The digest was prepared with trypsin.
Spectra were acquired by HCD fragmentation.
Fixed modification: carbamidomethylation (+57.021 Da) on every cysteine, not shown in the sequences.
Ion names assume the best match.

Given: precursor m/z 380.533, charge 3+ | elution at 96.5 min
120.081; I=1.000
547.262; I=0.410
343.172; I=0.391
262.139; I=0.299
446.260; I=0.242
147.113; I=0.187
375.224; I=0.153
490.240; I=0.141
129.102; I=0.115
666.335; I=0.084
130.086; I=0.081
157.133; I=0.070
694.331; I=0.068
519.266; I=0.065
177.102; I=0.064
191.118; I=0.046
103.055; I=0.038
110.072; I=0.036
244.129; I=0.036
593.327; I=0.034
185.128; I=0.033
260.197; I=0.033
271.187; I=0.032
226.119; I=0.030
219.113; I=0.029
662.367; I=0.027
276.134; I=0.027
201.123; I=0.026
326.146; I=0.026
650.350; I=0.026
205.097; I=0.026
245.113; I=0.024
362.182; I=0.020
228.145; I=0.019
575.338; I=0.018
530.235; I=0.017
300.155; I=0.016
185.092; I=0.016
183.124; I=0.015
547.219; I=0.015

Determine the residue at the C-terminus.
K, that is, lysine.

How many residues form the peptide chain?
The peptide is 10 residues long.

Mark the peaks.
147.113: y1 +K
262.139: y2 +D
375.224: y3 +I
446.260: y4 +A
593.327: y5 +F
650.350: y6 +G
228.145: b2 +RA
343.172: b3 +D
490.240: b4 +F
547.262: b5 +G
694.331: b6 +F
129.102: y1-H2O
130.086: y1-NH3
244.129: y2-H2O
245.113: y2-NH3
326.146: b3-NH3
530.235: b5-NH3
519.266: a5
666.335: a6
157.133: internal AI-CO
177.102: internal FG-CO
185.128: internal AI
191.118: internal FA-CO
205.097: internal FG
219.113: internal FA
276.134: internal GFA
300.155: internal AID
120.081: immonium F

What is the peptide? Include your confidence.
RADFGFAIDK [very high, 99%]

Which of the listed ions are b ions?
b2, b3, b4, b5 and b6.